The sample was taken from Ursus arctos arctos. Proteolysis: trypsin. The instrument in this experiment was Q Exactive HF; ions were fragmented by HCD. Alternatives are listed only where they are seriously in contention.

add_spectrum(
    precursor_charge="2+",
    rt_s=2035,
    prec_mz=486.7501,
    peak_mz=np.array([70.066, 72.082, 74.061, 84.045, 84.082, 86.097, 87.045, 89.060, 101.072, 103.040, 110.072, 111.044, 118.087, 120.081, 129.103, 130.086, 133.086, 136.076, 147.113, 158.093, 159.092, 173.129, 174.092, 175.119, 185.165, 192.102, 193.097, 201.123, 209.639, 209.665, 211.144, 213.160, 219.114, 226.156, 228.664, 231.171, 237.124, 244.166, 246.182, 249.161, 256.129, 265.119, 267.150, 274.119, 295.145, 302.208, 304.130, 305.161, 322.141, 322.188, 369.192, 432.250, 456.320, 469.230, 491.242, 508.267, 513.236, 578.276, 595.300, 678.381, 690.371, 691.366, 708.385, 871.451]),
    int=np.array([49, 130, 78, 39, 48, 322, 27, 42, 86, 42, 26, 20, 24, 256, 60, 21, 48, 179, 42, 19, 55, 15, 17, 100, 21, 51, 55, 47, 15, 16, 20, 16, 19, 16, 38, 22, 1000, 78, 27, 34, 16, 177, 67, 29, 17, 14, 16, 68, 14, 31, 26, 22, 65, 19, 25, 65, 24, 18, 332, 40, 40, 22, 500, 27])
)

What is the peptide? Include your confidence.
- TYLSWFR (99%)

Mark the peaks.
175.119 = y(1); 322.188 = y(2); 508.267 = y(3); 595.300 = y(4); 708.385 = y(5); 871.451 = y(6); 265.119 = b(2); 158.093 = y(1)-NH3; 305.161 = y(2)-NH3; 491.242 = y(3)-NH3; 578.276 = y(4)-NH3; 690.371 = y(5)-H2O; 74.061 = a(1); 237.124 = a(2); 173.129 = internal LS-CO; 201.123 = internal LS; 274.119 = internal SW; 86.097 = imm(L/I); 120.081 = imm(F); 136.076 = imm(Y); 159.092 = imm(W)